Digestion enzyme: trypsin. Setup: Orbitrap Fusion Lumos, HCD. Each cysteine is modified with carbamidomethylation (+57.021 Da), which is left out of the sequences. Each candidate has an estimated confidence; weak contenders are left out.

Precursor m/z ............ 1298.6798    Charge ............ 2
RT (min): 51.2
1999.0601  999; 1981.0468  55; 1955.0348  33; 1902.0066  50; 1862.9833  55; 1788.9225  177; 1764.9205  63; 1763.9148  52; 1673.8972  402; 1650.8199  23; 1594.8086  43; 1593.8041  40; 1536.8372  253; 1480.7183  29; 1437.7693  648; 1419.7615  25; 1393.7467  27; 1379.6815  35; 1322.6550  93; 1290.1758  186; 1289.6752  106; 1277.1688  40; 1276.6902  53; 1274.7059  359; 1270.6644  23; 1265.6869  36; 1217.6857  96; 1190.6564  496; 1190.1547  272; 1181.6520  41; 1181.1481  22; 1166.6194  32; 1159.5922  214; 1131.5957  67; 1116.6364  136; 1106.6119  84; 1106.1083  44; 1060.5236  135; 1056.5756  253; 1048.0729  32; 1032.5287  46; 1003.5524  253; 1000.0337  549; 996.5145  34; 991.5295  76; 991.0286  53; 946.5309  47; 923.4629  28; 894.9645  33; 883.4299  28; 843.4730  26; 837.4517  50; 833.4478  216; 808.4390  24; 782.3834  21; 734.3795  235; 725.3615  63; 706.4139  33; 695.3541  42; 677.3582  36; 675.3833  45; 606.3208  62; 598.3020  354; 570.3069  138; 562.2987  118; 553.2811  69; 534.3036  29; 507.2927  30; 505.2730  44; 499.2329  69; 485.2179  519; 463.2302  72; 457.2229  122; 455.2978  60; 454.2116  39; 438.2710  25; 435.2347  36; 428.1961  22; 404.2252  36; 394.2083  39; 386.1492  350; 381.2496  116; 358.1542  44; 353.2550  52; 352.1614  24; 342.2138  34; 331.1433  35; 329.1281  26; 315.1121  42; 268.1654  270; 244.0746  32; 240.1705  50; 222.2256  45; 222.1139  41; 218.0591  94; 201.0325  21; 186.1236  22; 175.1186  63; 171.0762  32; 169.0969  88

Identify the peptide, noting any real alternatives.
GCPAVLPIDHVYGTLGIVGATTTQR (prob. 99%)

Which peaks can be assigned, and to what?
169.10: internal PA, 175.12: y1+, 218.06: b2+, 268.17: internal PAV, 315.11: b3+, 329.13: internal CPA, 352.16: internal DHV, 358.15: a4+, 381.25: internal PAVL, 386.15: b4+, 404.23: y3+, 428.20: internal CPAV, 457.22: a5+, 463.23: internal PIDH, 485.22: b5+, 505.27: y4+, 562.30: internal PIDHV, 570.31: a6+, 598.30: b6+, 606.32: y5+, 677.36: y6+, 695.35: b7+, 725.36: internal PIDHVY, 734.38: y7+, 808.44: b8+, 833.45: y8+, 837.45: y16++, 894.96: y17++, 923.46: b9+, 946.53: y9+, 991.03: y19-H2O++, 991.53: y19-NH3++, 1000.03: y19++, 1003.55: y10+, 1032.53: a10+, 1056.58: y20++, 1060.52: b10+, 1106.11: y21++, 1106.61: y21++ isotope, 1116.64: y11+, 1131.60: a11+, 1159.59: b11+, 1181.15: y23-H2O++, 1181.65: y23-NH3++, 1190.15: y23++, 1190.66: y23++ isotope, 1217.69: y12+, 1274.71: y13+, 1289.68: p-H2O++, 1290.18: p-NH3++, 1322.66: b12+, 1379.68: b13+, 1419.76: y14-H2O+, 1437.77: y14+, 1480.72: b14+, 1536.84: y15+, 1593.80: b15+, 1594.81: b15+ isotope, 1650.82: b16+, 1673.90: y16+, 1763.91: b17+, 1764.92: b17+ isotope, 1788.92: y17+, 1862.98: b18+, 1902.01: y18+, 1981.05: y19-H2O+, 1999.06: y19+

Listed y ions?
y1, y3, y4, y5, y6, y7, y8, y9, y10, y11, y12, y13, y14, y15, y16, y17, y18, y19, y20, y21 and y23.

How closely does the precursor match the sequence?
From the calculated m/z, 1298.6812, an error of -1.1 ppm follows.

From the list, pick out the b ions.
b2, b3, b4, b5, b6, b7, b8, b9, b10, b11, b12, b13, b14, b15, b16, b17 and b18.